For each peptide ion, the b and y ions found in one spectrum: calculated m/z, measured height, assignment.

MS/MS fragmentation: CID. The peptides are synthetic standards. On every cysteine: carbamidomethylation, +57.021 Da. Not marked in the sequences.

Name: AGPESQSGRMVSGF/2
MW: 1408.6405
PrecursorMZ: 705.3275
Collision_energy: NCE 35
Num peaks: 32
223.108 2 y2
226.119 1 b3
310.140 11 y3
355.161 4 b4
377.189 1 y7 2+
409.208 3 y4
435.707 2 b9 2+
442.193 5 b5
501.227 6 b10 2+
528.251 3 y10 2+
540.249 7 y5
550.761 20 b11 2+
570.252 7 b6
594.277 29 b12 2+
622.788 14 b13 2+
641.298 100 y12 2+
657.284 5 b7
669.809 10 y13 2+
696.350 72 y6
714.305 1 b8
753.371 20 y7
840.403 30 y8
870.406 14 b9
968.462 13 y9
1001.447 10 b10
1055.494 17 y10
1100.515 47 b11
1184.536 1 y11
1187.547 2 b12
1244.569 2 b13
1281.589 1 y12
1338.611 1 y13

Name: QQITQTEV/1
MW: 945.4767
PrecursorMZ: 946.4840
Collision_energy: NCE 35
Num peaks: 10
348.177 5 y3
370.208 15 b3
471.256 16 b4
476.235 11 y4
577.283 30 y5
599.315 31 b5
690.367 21 y6
700.362 34 b6
818.425 2 y7
829.405 100 b7

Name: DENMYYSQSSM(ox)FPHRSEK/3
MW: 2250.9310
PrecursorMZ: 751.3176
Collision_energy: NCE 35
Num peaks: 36
245.077 5 b2
260.148 2 y4 2+
276.155 14 y2
359.120 10 b3
363.187 1 y3
377.204 1 y6 2+
450.738 3 y7 2+
490.160 8 b4
519.289 2 y4
524.256 2 y8 2+
567.772 4 y9 2+
611.288 5 y10 2+
653.224 8 b5
656.347 3 y5
675.317 8 y11 2+
718.833 61 y12 2+
800.365 47 y13 2+
816.287 3 b6
867.332 2 b14 2+
881.896 100 y14 2+
900.469 1 y7
903.319 1 b7
945.383 4 b15 2+
947.417 33 y15 2+
988.899 6 b16 2+
1004.438 64 y16 2+
1031.377 2 b8
1047.504 2 y8
1053.420 10 b17 2+
1068.959 1 y17 2+
1118.410 1 b9
1134.536 1 y9
1205.442 1 b10
1352.477 1 b11
1499.545 1 b12
1976.790 1 b16

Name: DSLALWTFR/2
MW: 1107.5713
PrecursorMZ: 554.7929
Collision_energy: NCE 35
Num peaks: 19
175.119 3 y1
203.066 2 b2
305.161 1 y4 2+
316.150 17 b3
322.187 23 y2
361.703 1 y5 2+
387.187 35 b4
397.221 1 y6 2+
423.235 38 y3
453.763 16 y7 2+
497.279 1 y8 2+
500.271 51 b5
609.314 100 y4
686.351 22 b6
722.398 62 y5
787.398 15 b7
793.436 41 y6
906.520 6 y7
934.467 3 b8

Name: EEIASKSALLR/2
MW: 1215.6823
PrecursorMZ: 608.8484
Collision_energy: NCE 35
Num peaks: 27
175.119 3 y1
259.092 20 b2
288.203 5 y2
329.674 1 b6 2+
344.229 2 y6 2+
372.177 8 b3
373.190 1 b7 2+
387.745 7 y7 2+
401.287 7 y3
423.264 13 y8 2+
443.214 3 b4
465.251 1 b9 2+
472.324 14 y4
479.806 100 y9 2+
530.246 3 b5
544.327 21 y10 2+
559.356 61 y5
658.341 3 b6
687.451 30 y6
745.373 3 b7
774.483 63 y7
816.410 2 b8
845.520 65 y8
929.494 2 b9
958.604 14 y9
1042.578 4 b10
1087.647 1 y10

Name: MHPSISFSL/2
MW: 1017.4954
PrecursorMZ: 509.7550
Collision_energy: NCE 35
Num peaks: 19
219.134 57 y2
227.099 1 b4 2+
269.107 24 b2
327.157 1 b6 2+
366.159 14 b3
366.202 14 y3
400.692 9 b7 2+
444.208 100 b8 2+
444.235 100 y8 2+
453.191 28 b4
453.234 28 y4
566.276 27 b5
566.318 27 y5
653.308 24 b6
653.350 24 y6
750.403 20 y7
800.376 80 b7
887.408 66 b8
887.462 66 y8

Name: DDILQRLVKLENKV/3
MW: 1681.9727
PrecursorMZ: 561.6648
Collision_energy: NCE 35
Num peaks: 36
231.061 9 b2
245.137 1 y4 2+
246.181 2 y2
301.679 1 y5 2+
344.145 16 b3
360.224 12 y3
365.727 7 y6 2+
371.198 13 b6 2+
415.261 3 y7 2+
427.740 4 b7 2+
457.229 4 b4
477.274 3 b8 2+
489.267 8 y4
541.322 6 b9 2+
549.853 55 y9 2+
585.288 7 b5
597.864 12 b10 2+
602.351 21 y5
613.883 27 y10 2+
662.385 46 b11 2+
670.425 46 y11 2+
719.407 16 b12 2+
726.967 42 y12 2+
730.446 26 y6
741.389 11 b6
783.454 100 b13 2+
784.480 29 y13 2+
829.514 5 y7
854.473 14 b7
942.598 1 y8
953.541 36 b8
1081.636 4 b9
1098.699 1 y9
1194.720 2 b10
1226.758 1 y10
1323.763 1 b11

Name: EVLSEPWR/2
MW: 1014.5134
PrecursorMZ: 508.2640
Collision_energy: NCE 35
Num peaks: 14
175.119 4 y1
229.118 8 b2
337.666 2 y5 2+
342.202 5 b3
394.208 23 y6 2+
429.234 2 b4
458.251 100 y3
558.277 5 b5
587.294 37 y4
655.330 1 b6
674.326 47 y5
787.410 25 y6
841.409 1 b7
886.478 1 y7

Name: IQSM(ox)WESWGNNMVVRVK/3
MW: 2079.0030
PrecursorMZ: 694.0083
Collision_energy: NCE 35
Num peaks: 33
242.150 5 b2
246.181 1 y2
251.179 1 y4 2+
329.182 1 b3
366.233 1 y6 2+
402.282 1 y3
423.255 1 y7 2+
476.217 1 b4
480.276 1 y8 2+
501.351 1 y4
508.787 1 y9 2+
600.419 2 y5
601.827 2 y10 2+
645.343 5 y11 2+
662.297 4 b5
709.864 2 y12 2+
731.460 1 y6
791.339 1 b6
802.904 6 y13 2+
845.503 1 y7
876.421 9 y14 2+
878.371 1 b7
919.937 100 y15 2+
959.545 1 y8
967.456 1 b16 2+
983.967 7 y16 2+
1016.567 1 y9
1064.451 1 b8
1202.646 1 y10
1235.515 1 b10
1289.678 1 y11
1418.721 1 y12
1604.800 1 y13

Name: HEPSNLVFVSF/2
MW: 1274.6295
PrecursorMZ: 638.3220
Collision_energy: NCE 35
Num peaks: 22
253.118 31 y2
267.109 2 b2
283.122 1 b5 2+
352.187 6 y3
364.162 1 b3
389.198 4 b7 2+
451.194 2 b4
462.732 24 b8 2+
499.255 39 y4
512.267 68 b9 2+
555.783 100 b10 2+
565.237 5 b5
598.324 8 y5
678.321 8 b6
711.408 2 y6
777.389 41 b7
825.451 3 y7
912.483 1 y8
924.457 25 b8
1009.535 1 y9
1023.526 57 b9
1110.558 7 b10